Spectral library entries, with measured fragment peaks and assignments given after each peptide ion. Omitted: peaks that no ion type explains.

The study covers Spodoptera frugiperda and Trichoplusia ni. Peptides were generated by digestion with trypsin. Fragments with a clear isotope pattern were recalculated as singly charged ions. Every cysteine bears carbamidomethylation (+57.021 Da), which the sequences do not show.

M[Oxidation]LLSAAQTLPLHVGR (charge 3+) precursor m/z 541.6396
Masse 159.075 Int. 2 <int. SA>
Masse 183.149 Int. 2 <int. LP-28>
Masse 187.144 Int. 8 <int. TL-28>
Masse 197.129 Int. 2 <b2-64>
Masse 200.103 Int. 2 <int. AQ>
Masse 201.124 Int. 2 <int. LS>
Masse 211.144 Int. 2 <int. LP>
Masse 215.140 Int. 2 <int. TL>
Masse 233.132 Int. 27 <a2>
Masse 254.149 Int. 3 <int. LSA-18>
Masse 261.127 Int. 13 <b2>
Masse 272.163 Int. 5 <int. LSA>
Masse 331.210 Int. 3 <y3>
Masse 374.212 Int. 10 <b3>
Masse 468.270 Int. 11 <y4>
Masse 581.837 Int. 3 <y11(2+)>
Masse 625.354 Int. 2 <y12(2+)>
Masse 678.404 Int. 100 <y6>
Masse 791.487 Int. 13 <y7>
Masse 892.532 Int. 23 <y8>
Masse 1002.576 Int. 4 <y9-18>
Masse 1020.588 Int. 8 <y9>
Certainty: very strong, 99%

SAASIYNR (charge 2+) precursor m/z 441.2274
Masse 131.082 Int. 63 <a2>
Masse 143.082 Int. 3 <int. AA>
Masse 159.077 Int. 62 <b2>
Masse 175.118 Int. 21 <y1>
Masse 201.122 Int. 3 <int. SI>
Masse 230.113 Int. 7 <b3>
Masse 272.133 Int. 4 <y2-17>
Masse 289.162 Int. 5 <y2>
Masse 299.137 Int. 6 <b4-18>
Masse 317.147 Int. 4 <b4>
Masse 435.201 Int. 5 <y3-17>
Masse 452.225 Int. 49 <y3>
Masse 565.307 Int. 30 <y4>
Masse 652.341 Int. 70 <y5>
Masse 705.368 Int. 4 <y6-18>
Masse 723.380 Int. 100 <y6>
Certainty: very strong, 99%

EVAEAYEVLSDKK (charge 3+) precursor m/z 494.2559
Masse 129.102 Int. 61 <y1-18>
Masse 136.076 Int. 58 <imm Y>
Masse 147.113 Int. 23 <y1>
Masse 201.123 Int. 74 <a2>
Masse 229.119 Int. 22 <b2>
Masse 272.124 Int. 42 <int. AEA>
Masse 275.208 Int. 34 <y2>
Masse 282.147 Int. 8 <b3-18>
Masse 364.151 Int. 12 <int. EAY>
Masse 390.237 Int. 10 <y3>
Masse 491.274 Int. 7 <y8(2+)>
Masse 590.350 Int. 75 <y5>
Masse 591.309 Int. 25 <y10(2+)>
Masse 626.822 Int. 41 <y11(2+)>
Masse 689.422 Int. 62 <y6>
Masse 800.444 Int. 10 <y7-18>
Masse 818.461 Int. 100 <y7>
Masse 981.528 Int. 52 <y8>
Masse 1052.562 Int. 90 <y9>
Masse 1163.595 Int. 53 <y10-18>
Certainty: very strong, 99%